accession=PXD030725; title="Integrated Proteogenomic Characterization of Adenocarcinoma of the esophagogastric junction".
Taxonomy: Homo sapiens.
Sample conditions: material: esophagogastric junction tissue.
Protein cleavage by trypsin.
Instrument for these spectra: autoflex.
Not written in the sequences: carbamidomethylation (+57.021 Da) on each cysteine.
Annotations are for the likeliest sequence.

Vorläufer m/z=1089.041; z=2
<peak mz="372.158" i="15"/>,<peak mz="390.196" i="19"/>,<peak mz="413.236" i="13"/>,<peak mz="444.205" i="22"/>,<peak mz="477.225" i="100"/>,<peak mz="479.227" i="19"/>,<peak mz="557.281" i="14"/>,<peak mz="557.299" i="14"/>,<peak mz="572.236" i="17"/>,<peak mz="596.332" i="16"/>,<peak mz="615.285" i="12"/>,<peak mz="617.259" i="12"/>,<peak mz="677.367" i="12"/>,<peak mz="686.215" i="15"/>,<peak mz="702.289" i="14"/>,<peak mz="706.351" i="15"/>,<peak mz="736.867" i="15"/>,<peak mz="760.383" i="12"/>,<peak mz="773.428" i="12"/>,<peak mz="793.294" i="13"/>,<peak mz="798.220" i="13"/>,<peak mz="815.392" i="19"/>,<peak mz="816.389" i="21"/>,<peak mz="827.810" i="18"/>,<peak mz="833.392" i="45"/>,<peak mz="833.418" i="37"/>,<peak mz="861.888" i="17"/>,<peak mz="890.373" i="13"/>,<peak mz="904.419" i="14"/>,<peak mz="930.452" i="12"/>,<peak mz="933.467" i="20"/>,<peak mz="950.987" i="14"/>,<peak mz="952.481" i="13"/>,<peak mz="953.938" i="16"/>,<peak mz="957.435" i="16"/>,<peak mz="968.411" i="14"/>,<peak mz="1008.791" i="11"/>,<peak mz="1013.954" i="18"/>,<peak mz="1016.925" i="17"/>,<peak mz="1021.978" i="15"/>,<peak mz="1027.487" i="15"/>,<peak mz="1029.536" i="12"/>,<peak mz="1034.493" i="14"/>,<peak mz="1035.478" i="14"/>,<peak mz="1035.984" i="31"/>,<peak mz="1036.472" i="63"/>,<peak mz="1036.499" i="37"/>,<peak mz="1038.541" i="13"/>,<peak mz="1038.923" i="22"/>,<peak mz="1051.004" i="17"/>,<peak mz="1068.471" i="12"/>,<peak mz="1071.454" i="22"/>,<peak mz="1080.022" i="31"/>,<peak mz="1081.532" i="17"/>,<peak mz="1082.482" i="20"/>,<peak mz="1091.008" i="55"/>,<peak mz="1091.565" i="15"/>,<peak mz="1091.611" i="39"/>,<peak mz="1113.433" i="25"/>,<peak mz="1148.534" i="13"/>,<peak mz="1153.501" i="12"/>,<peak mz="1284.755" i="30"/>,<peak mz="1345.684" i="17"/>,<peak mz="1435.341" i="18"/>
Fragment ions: 390.20 [b3], 444.21 [VSEQ internal], 477.23 [y4], 736.87 [y13++], 815.39 [b7-H2O], 816.39 [b7-NH3], 833.39 [b7], 930.45 [b8], 950.99 [y17++], 1029.54 [b9], 1034.49 [y9], 1080.02 [precursor-H2O++], 1148.53 [y10]
Possible sequences:
- EFLVSEQPVNQSTQISENK (fairly confident)
PTMs: none
Theoretical neutral mass: 2176.0648 Da
Bond coverage: 8 of 18
Organism: Homo sapiens
Order not fixed by the main ion series: E1-F2, V4-E6, Q11-I15, S16-K19